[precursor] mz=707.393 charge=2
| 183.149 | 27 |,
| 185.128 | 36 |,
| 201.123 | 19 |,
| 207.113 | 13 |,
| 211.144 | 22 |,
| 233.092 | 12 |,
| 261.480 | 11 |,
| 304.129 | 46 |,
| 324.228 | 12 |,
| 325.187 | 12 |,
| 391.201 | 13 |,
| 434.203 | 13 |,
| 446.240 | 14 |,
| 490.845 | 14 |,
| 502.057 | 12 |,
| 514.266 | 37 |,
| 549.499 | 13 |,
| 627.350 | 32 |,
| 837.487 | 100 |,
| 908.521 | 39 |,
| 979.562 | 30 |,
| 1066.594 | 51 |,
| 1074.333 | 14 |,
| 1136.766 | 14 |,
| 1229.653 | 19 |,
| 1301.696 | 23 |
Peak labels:
- y4, 514.266
- y5 +L, 627.350
- y7 +PI, 837.487
- y8 +A, 908.521
- y9 +A, 979.562
- y10 +S, 1066.594
- y11 +Y, 1229.653
- b2 +IA, 185.128
- int PI-CO, 183.149
- int PI, 211.144
- int PIL, 324.228
Interpretation: IAYSAAPILYGFK
ID confidence: high
Modified residues: none; Calculated mass: 1412.7704 Da; Bond coverage: 7 of 12; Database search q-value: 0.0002; Source protein: Cobyrinate a,c-diamide synthase (cbiA-1, Q8KDW5); Protein positions: 144-156; Taxon: Chlorobaculum tepidum

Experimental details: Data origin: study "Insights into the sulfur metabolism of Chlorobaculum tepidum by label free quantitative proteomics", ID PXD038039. The sample was taken from Chlorobaculum tepidum TLS. Proteins were subjected to digestion with trypsin. Fragmentation by HCD.